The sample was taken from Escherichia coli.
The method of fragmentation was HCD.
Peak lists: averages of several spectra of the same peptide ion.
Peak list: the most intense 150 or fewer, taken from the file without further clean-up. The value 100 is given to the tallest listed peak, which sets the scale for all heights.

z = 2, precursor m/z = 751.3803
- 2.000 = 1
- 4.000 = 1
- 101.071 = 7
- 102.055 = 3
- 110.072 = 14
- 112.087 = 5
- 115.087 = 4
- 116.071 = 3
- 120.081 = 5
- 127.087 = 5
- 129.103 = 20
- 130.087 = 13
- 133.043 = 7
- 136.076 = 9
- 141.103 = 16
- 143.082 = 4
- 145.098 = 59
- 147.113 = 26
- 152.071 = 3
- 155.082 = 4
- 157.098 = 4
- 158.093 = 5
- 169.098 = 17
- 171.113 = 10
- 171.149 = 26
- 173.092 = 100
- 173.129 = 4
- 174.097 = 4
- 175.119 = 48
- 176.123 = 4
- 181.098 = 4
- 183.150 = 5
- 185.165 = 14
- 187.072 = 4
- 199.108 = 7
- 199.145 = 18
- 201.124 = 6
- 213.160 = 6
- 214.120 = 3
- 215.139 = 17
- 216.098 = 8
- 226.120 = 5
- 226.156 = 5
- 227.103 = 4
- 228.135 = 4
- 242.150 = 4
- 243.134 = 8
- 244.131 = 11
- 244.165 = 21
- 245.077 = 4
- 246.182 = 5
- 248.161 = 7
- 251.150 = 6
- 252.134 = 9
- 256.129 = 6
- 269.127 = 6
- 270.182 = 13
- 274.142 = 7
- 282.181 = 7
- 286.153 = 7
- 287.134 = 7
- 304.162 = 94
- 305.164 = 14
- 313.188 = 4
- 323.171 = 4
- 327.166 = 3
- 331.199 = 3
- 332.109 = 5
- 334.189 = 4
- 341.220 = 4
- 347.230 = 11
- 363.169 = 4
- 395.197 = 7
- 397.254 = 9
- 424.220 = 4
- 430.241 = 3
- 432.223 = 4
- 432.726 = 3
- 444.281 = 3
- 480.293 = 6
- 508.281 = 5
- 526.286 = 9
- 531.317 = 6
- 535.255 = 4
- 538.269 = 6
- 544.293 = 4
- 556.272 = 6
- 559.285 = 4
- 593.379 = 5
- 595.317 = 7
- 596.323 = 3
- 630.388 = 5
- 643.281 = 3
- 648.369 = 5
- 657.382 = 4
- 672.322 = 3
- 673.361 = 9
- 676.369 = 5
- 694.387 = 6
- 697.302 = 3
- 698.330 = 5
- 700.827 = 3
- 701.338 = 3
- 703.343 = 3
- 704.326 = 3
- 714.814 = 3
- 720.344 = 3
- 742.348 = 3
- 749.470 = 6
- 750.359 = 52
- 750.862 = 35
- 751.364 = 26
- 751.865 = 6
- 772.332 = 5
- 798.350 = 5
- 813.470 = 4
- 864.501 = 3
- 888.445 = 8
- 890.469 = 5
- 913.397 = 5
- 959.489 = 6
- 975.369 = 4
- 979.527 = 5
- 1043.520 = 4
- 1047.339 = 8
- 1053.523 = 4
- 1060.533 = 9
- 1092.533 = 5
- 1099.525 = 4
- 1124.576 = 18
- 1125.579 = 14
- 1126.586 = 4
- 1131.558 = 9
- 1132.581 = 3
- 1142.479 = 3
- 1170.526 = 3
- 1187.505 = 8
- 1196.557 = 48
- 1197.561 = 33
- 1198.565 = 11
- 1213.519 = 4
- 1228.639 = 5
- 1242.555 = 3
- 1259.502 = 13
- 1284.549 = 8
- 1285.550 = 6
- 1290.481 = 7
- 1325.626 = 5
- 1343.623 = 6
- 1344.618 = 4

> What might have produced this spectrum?
TATPATASQFY[Oxidation]TVK, firm

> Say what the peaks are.
147.113 is y1, 246.182 is y2, 347.230 is y3, 526.286 is y4, 673.361 is y5, 888.445 is y7, 959.489 is y8, 1060.533 is y9, 1131.558 is y10, 1228.639 is y11, 173.092 is b2, 274.142 is b3, 701.338 is b8, 129.103 is y1-H2O, 130.087 is y1-NH3, 508.281 is y4-H2O, 1043.520 is y9-NH3, 155.082 is b2-H2O, 256.129 is b3-H2O, 424.220 is b5-H2O, 145.098 is a2, 226.120 is ATA-H2O internal, 244.131 is ATA internal, 269.127 is ASQ-H2O internal, 287.134 is ASQ internal, 363.169 is SQF internal, 556.272 is PATASQ internal, 101.071 is immonium Q, 120.081 is immonium F, 136.076 is immonium Y, 174.097 is b2 isotope

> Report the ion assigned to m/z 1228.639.
m/z 1228.639 is due to y11, that is, the last 11 residues (PATASQFYTVK), charge 1+.